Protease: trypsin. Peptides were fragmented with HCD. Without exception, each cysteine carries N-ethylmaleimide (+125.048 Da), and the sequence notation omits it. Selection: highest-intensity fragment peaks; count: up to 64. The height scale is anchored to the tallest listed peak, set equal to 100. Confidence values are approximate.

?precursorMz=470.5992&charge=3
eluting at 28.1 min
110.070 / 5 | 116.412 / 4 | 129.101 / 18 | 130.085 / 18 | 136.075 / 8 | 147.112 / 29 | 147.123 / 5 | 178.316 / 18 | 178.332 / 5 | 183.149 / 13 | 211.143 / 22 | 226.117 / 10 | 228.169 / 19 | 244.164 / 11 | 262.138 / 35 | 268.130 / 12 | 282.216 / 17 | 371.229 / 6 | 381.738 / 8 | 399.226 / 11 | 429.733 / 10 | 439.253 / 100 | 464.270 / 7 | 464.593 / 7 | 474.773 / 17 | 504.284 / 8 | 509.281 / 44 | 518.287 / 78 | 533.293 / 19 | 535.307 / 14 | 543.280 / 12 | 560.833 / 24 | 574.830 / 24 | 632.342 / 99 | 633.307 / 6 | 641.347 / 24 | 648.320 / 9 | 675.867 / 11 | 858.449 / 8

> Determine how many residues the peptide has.
It has 13 residues.

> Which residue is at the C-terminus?
K, that is, lysine.

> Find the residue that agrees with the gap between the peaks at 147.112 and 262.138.
A gap of 115.026 fits aspartate (D), residue mass 115.027.

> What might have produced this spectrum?
RRPAAPIDASIDK
Estimated probability: 0.99
Lower-ranked matches: none found

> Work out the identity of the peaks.
147.112 (y1), 262.138 (y2), 533.293 (y5), 648.320 (y6), 858.449 (y8), 429.733 (y8²⁺), 381.738 (b7²⁺), 439.253 (b8²⁺), 474.773 (b9²⁺), 518.287 (b10²⁺), 574.830 (b11²⁺), 632.342 (b12²⁺), 129.101 (y1-H2O), 130.085 (y1-NH3), 464.270 (b4-NH3), 535.307 (b5-NH3), 509.281 (b10-H2O²⁺), 464.593 (prec-H2O³⁺), 183.149 (PI-CO internal), 211.143 (PI internal)

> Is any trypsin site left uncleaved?
1 found, after R1.

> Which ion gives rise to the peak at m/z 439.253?
mz=439.253; ion=b8²⁺; description=the first 8 residues (RRPAAPID), charge 2+

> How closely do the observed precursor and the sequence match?
theoretical_mz=470.6002; error=-2.0 ppm.